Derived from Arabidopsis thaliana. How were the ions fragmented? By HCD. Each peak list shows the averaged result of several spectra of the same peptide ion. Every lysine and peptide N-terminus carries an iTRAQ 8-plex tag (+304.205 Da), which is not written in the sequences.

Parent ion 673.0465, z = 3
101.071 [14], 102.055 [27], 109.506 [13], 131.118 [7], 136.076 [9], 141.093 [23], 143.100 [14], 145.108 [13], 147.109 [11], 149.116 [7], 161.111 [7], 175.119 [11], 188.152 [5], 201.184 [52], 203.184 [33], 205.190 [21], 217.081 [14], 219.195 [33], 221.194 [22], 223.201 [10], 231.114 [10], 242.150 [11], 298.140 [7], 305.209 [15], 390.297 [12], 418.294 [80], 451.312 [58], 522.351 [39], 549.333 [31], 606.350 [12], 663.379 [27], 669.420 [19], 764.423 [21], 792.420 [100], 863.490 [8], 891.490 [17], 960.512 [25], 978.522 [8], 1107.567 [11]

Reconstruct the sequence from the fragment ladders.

Precursor record: m/z 673.0465 | charge 3+ | neutral mass 2016.118 Da.

Take water plus a proton (19.018) as the start and read the y series from the C-terminus:
y1 451.312: +432.294 = K(+304.21)
y2 522.351: +71.039 = A
y3 669.420: +147.069 = F
From the last y ion up to MH+: 1347.70 = an open gap

The b-ion series, read from the N-terminus, with a start of 1.007 (one proton):
b1 418.294: +417.287 = L/I with the terminal +304.21
b2 549.333: +131.039 = M
b3 606.350: +57.017 = G
b4 663.379: +57.029 = G
b5 792.420: +129.041 = E
b6 891.490: +99.070 = V
b7 978.522: +87.032 = S
b8 1107.567: +129.045 = E

Joining the ladders at b 1107.567 and y 669.420: 241.15 = a gap that could be L/I + Q

From these steps alone: LMGGEVSE<gap 241.15>FAK. L is written for L/I.

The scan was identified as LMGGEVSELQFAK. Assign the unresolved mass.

241.15 = LQ (calculated 241.143)
The whole peptide comes to 2016.118 Da, against 2016.118 measured.

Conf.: very strong, 99%
Matched peaks: 101.071 -> immonium Q; 102.055 -> immonium E; 217.081 -> int SE; 242.150 -> int LQ; 305.209 -> intact tag; 390.297 -> a1; 418.294 -> b1; 451.312 -> y1; 522.351 -> y2; 549.333 -> b2; 606.350 -> b3; 663.379 -> b4; 669.420 -> y3; 764.423 -> a5; 792.420 -> b5; 863.490 -> a6; 891.490 -> b6; 960.512 -> b7-H2O; 978.522 -> b7; 1107.567 -> b8